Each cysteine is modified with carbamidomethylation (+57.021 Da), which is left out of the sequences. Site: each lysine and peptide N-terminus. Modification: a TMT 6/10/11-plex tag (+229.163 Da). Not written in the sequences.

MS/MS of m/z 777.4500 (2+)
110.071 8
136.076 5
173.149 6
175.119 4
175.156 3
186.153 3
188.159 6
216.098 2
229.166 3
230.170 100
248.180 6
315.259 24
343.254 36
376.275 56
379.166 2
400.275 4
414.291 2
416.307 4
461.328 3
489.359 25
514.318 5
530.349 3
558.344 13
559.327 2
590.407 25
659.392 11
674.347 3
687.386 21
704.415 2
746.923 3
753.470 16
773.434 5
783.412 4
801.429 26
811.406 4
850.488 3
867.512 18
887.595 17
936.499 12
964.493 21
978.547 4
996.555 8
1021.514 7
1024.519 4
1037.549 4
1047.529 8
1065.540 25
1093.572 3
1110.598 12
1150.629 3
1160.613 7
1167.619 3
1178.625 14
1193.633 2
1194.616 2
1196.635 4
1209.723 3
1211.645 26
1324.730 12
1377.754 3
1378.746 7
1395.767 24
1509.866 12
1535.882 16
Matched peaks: 376.275 (y1) | 489.359 (y2) | 590.407 (y3) | 753.470 (y4) | 867.512 (y5) | 996.555 (y6) | 1110.598 (y7) | 1211.645 (y8) | 343.254 (b1) | 558.344 (b3) | 687.386 (b4) | 801.429 (b5) | 964.493 (b6) | 1065.540 (b7) | 1178.625 (b8) | 850.488 (y5-17) | 978.547 (y6-18) | 1093.572 (y7-17) | 1193.633 (y8-18) | 1194.616 (y8-17) | 783.412 (b5-18) | 1047.529 (b7-18) | 1160.613 (b8-18) | 315.259 (a1) | 416.307 (a2) | 530.349 (a3) | 659.392 (a4) | 773.434 (a5) | 936.499 (a6) | 1037.549 (a7) | 1150.629 (a8) | 216.098 (internal TN) | 136.076 (imm(Y)) | 230.170 (intact tag)
What it could be:
1. LTNENYTIK (prob. 99%)
Modified residues: only the fixed ones; Calculated mass: 1552.8867 Da; Mass error: -0.8 ppm; Explained intensity: 75%; Bond coverage: 8 of 8; Species: Staphylococcus aureus

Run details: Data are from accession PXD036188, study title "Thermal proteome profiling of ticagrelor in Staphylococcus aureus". Material from Staphylococcus aureus was analysed. The sample: tmt mix: ticagrelor doses and temperatures (2D thermal proteome profiling). Proteins were digested with trypsin. Spectrometer: Q Exactive.